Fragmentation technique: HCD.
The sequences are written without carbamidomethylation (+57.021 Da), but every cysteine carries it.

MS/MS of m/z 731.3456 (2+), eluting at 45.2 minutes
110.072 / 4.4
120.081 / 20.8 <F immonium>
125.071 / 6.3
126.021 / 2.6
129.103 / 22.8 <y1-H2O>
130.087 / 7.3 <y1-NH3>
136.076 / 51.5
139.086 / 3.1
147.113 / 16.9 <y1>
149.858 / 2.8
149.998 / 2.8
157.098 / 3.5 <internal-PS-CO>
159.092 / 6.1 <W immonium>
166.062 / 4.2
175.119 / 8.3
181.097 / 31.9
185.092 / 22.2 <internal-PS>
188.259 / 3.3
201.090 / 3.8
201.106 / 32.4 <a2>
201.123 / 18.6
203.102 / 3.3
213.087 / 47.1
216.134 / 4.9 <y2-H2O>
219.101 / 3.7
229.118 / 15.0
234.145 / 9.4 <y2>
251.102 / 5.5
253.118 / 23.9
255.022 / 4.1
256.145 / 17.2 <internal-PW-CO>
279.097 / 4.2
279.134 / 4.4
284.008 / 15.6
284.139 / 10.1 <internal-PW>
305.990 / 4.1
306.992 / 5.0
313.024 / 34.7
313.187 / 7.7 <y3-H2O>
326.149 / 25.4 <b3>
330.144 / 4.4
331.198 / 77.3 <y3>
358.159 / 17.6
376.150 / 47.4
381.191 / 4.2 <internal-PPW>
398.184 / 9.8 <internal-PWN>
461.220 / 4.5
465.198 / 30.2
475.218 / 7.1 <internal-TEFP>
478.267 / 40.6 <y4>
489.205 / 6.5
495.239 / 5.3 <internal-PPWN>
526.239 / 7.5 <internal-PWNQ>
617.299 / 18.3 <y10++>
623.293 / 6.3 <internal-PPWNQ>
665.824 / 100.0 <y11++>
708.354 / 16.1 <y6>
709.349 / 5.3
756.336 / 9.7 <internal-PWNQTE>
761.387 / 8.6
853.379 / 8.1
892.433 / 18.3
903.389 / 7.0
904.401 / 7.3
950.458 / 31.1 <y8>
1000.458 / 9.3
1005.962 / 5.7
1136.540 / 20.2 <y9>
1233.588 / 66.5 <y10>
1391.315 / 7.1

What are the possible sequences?
MPPWNQTEFPSK, high